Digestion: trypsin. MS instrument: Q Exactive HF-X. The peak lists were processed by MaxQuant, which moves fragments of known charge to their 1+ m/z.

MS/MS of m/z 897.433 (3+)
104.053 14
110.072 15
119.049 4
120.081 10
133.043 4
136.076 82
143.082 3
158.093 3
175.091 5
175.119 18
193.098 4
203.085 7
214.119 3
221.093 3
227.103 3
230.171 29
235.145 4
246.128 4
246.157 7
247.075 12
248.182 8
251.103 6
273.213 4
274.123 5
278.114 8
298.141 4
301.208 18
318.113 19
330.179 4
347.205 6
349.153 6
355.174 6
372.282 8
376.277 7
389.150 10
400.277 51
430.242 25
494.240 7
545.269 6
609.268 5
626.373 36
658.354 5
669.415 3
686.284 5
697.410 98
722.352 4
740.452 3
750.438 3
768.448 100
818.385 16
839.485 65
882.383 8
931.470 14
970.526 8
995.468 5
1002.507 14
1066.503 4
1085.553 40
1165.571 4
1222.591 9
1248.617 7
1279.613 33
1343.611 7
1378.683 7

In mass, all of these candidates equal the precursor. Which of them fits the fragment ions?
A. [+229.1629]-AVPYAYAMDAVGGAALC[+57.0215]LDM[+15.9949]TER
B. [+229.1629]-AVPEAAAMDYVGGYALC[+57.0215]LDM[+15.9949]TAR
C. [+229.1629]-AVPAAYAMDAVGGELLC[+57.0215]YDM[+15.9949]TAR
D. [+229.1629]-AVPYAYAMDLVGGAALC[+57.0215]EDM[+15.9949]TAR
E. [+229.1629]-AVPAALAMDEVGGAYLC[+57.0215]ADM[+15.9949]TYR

B, i.e. [+229.1629]-AVPEAAAMDYVGGYALC[+57.0215]LDM[+15.9949]TAR.

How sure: confident, 99%
Fragment assignments: {"104.053": "imm M", "133.043": "imm C(cam)", "136.076": "imm Y", "143.082": "int(AA)", "158.093": "y1-NH3", "175.091": "int(AM-CO)", "175.119": "y1", "193.098": "int(GY-CO)", "203.085": "int(AM)", "214.119": "int(AAA)", "221.093": "int(GY)", "227.103": "int(PE)", "230.171": "tag ion", "246.128": "int(LC[+57.0215]-CO)", "246.157": "y2", "247.075": "int(MD)", "273.213": "a1", "274.123": "int(LC[+57.0215])", "278.114": "int(GGY)", "298.141": "int(PEA)", "301.208": "b1", "318.113": "int(AMD)", "330.179": "y3-NH3", "347.205": "y3", "349.153": "int(GGYA)", "372.282": "a2", "389.150": "int(C[+57.0215]LD)", "400.277": "b2", "430.242": "y4-CH4SO", "494.240": "y4", "545.269": "y5-CH4SO", "609.268": "y5", "626.373": "b4", "658.354": "y6-CH4SO", "669.415": "a5", "697.410": "b5", "722.352": "y6", "740.452": "a6", "750.438": "b6-H2O", "768.448": "b6", "818.385": "y7-CH4SO", "839.485": "b7", "882.383": "y7", "931.470": "y8-CH4SO", "970.526": "b8", "995.468": "y8", "1002.507": "y9-CH4SO", "1066.503": "y9", "1085.553": "b9", "1165.571": "y10-CH4SO", "1222.591": "y11-CH4SO", "1248.617": "b10", "1279.613": "y12-CH4SO", "1343.611": "y12", "1378.683": "y13-CH4SO"}